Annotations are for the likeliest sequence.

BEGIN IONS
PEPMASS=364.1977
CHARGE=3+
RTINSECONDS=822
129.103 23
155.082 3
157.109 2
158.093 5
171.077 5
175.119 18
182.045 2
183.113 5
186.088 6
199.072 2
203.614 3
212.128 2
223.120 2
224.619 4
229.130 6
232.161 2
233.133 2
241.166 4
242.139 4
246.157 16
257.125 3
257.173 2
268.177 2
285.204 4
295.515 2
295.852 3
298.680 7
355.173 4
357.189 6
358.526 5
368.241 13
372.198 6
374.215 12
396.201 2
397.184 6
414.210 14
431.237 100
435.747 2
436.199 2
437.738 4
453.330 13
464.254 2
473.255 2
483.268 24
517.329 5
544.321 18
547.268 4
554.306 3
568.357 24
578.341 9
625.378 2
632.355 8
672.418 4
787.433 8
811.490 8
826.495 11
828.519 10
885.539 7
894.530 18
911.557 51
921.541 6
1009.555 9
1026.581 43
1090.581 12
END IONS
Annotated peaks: 175.119 y1; 246.157 y2; 374.215 y3; 431.237 y4; 544.321 y5; 672.418 y6; 828.519 y7; 547.268 b4; 157.109 y1-H2O; 158.093 y1-NH3; 229.130 y2-NH3; 357.189 y3-NH3; 414.210 y4-NH3; 811.490 y7-NH3; 911.557 y8-CH4SO; 199.072 b2-CH4SO; 355.173 b3-CH4SO; 483.268 b4-CH4SO; 358.526 precursor-NH3³⁺; 1090.581 precursor; 257.125 GQA internal
Top candidate: DM(ox)RKIGQAR
Assignment confidence: 0.99
Explained intensity: 53%
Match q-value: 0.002
Protein match: Pre-mRNA-processing factor 6 (PRPF6, O94906)
Neutral mass: 1089.571 Da
Residues the ladder does not order: D1-M2

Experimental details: Source organism: Homo sapiens. Sample conditions: material: lung tumor tissue; clinical group: non-small cell lung carcinoma; extract: MHC class I immunoprecipitation (W6/32), eluted peptides. Digestion enzyme: none used. Which instrument? orbitrap.